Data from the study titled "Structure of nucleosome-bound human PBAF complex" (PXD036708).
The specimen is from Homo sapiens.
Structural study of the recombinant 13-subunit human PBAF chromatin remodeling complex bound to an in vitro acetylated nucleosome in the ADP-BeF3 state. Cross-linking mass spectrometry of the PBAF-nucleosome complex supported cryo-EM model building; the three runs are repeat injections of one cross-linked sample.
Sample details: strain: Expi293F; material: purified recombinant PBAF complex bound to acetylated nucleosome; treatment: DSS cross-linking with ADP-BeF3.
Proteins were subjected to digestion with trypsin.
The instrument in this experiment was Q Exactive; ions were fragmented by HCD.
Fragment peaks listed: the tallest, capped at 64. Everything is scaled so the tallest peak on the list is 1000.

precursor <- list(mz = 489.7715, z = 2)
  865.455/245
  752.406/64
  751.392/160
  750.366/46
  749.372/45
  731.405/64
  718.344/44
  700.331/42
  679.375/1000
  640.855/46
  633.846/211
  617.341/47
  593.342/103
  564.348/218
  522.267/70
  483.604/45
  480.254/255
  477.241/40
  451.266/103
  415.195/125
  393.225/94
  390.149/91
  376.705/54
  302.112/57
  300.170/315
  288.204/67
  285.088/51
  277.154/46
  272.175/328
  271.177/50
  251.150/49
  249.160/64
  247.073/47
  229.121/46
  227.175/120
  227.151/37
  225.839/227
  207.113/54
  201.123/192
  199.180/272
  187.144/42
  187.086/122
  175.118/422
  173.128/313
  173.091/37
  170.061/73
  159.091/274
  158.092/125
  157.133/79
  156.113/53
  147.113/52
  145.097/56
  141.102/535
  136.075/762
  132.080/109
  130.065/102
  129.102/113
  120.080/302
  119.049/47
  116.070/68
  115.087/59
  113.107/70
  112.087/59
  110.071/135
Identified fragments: 112.087 is imm. R-NH3, 136.075 is imm. Y, 158.092 is y1-NH3, 159.091 is imm. W, 175.118 is y1, 249.160 is internal LY-CO, 271.177 is y2-NH3, 272.175 is a2, 277.154 is internal LY, 288.204 is y2, 300.170 is b2, 302.112 is internal WD, 415.195 is b3, 451.266 is y3, 564.348 is y4, 679.375 is y5, 865.455 is y6
Putative peptide: LWDLYLR (99%)
Chemical formula: C48H71N11O11 | Calculated mass: 977.5335 Da | Precursor error: -5.1 ppm | Bonds covered: 6 of 6 | Measured neutral mass: 977.528 Da | Order taken from the database: none